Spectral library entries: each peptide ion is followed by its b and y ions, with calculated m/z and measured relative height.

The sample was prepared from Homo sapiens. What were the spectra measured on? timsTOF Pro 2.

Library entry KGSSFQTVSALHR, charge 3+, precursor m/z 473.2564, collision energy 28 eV
'312.1779','38.2' <y2>
'318.1610','100.0' <b6 2+>
'341.7034','37.4' <y6 2+>
'360.1878','18.1' <b4>
'425.2619','19.3' <y3>
'461.7351','29.7' <b9 2+>
'496.2990','3.6' <y4>
'497.2536','3.6' <b10 2+>
'507.2562','26.5' <b5>
'573.3067','3.6' <y10 2+>
'583.3311','87.5' <y5>
'635.3148','55.4' <b6>
'682.3995','36.9' <y6>
'736.3624','28.5' <b7>
'783.4471','30.9' <y7>
'835.4308','21.7' <b8>
'911.5057','26.5' <y8>
'922.4629','3.6' <b9>
'993.5000','17.7' <b10>

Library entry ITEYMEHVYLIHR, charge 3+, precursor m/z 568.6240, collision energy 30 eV
'215.1390','30.3' <b2>
'312.1779','30.1' <y2>
'425.2619','21.3' <y3>
'469.2720','22.6' <y7 2+>
'507.2449','18.4' <b4>
'533.7933','27.8' <y8 2+>
'538.3460','17.5' <y4>
'599.3135','67.0' <y9 2+>
'680.8452','22.0' <y10 2+>
'701.4093','81.0' <y5>
'745.3665','100.0' <y11 2+>
'795.8903','46.9' <y12 2+>
'800.4777','29.8' <y6>
'937.5366','22.0' <y7>
'1066.5792','20.6' <y8>
'1197.6198','13.2' <y9>
'1360.6831','12.3' <y10>
'1392.6868','10.3' <b11>

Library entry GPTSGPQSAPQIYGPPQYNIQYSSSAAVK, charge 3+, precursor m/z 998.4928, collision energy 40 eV
'246.1812','37.8' <y2>
'562.3195','48.9' <y6>
'625.2940','36.3' <b7>
'649.3515','44.4' <y7>
'712.3260','60.0' <b8>
'778.3912','74.1' <y14 2+>
'783.3632','100.0' <b9>
'812.4149','58.5' <y8>
'826.9175','66.7' <y15 2+>
'855.4283','77.8' <y16 2+>
'880.4159','69.6' <b10>
'940.4734','43.0' <y9>
'993.5020','58.5' <y18 2+>
'1106.0576','49.6' <y20 2+>
'1121.5586','45.9' <b12>
'1141.5762','6.7' <y21 2+>
'1284.6219','23.7' <b13>
'1341.6433','40.7' <b14>
'1555.7751','31.9' <y14>

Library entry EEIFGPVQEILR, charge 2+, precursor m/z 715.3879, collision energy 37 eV
'259.0925','64.7' <b2>
'372.1765','29.9' <b3>
'401.2871','40.6' <y3>
'519.2449','20.1' <b4>
'530.3297','35.6' <y4>
'576.2664','40.6' <b5>
'658.3882','36.1' <y5>
'757.4567','13.1' <y6>
'772.3876','14.3' <b7>
'854.5094','100.0' <y7>
'911.5309','45.1' <y8>
'1029.4888','3.7' <b9>
'1058.5994','82.4' <y9>
'1142.5729','15.6' <b10>
'1171.6833','21.7' <y10>

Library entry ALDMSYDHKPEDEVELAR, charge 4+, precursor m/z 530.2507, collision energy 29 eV
'359.2401','65.6' <y3>
'488.2827','100.0' <y4>
'529.2617','66.9' <y9 2+>
'587.3511','77.7' <y5>
'593.3091','87.9' <y10 2+>
'661.8386','63.0' <y11 2+>
'716.3937','71.3' <y6>
'719.3521','73.9' <y12 2+>
'800.8837','67.5' <y13 2+>
'831.4207','36.9' <y7>
'844.3997','66.9' <y14 2+>
'909.9200','26.1' <y15 2+>
'960.4633','56.1' <y8>
'967.4335','75.8' <y16 2+>
'972.4382','28.7' <b17 2+>
'1057.5160','42.0' <y9>
'1185.6110','16.6' <y10>